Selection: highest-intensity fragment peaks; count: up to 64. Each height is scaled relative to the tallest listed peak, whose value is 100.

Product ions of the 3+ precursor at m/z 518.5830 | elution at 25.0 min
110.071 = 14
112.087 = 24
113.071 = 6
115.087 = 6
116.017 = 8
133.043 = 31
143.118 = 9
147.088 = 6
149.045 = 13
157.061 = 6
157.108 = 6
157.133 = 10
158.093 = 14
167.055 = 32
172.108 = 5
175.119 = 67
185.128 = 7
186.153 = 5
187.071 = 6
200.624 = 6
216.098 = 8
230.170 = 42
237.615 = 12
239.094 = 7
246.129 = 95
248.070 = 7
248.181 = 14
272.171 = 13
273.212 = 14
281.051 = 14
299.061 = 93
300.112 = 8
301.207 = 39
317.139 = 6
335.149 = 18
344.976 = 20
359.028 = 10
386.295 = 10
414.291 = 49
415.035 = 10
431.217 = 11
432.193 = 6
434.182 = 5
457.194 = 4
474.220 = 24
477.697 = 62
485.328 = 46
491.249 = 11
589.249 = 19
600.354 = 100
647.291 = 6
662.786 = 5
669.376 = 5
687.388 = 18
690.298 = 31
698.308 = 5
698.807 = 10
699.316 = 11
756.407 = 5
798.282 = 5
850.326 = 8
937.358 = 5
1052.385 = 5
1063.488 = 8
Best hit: (tmt)-ALADSC(cam)TDC(cam)RR
P(correct): 99%
Mods: a TMT 6/10/11-plex tag on the N-terminus, carbamidomethylation on C6 and carbamidomethylation on C9 | Theoretical neutral mass: 1552.7289 Da | Matched intensity: 66% | Backbone bonds with an ion: 7 of 10 | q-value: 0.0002 | Neutral mass: 1552.727 Da | Order not shown by the fragments: C6-D8, C9-R10
Assignments: 175.119 [y1], 491.249 [y3], 246.129 [y3 2+], 434.182 [y6 2+], 477.697 [y7 2+], 301.207 [b1], 414.291 [b2], 485.328 [b3], 600.354 [b4], 687.388 [b5], 1063.488 [b8], 157.108 [y1-H2O], 158.093 [y1-NH3], 474.220 [y3-NH3], 237.615 [y3-NH3 2+], 589.249 [y4-NH3], 690.298 [y5-NH3], 850.326 [y6-NH3], 937.358 [y7-NH3], 1052.385 [y8-NH3], 669.376 [b5-H2O], 273.212 [a1], 386.295 [a2], 157.133 [LA-CO internal], 185.128 [LA internal], 187.071 [AD internal], 248.070 [SC(cam) internal], 317.139 [C(cam)R internal], 112.087 [imm. R-NH3], 133.043 [imm. C(cam)], 230.170 [intact tag]

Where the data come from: The protease here was trypsin.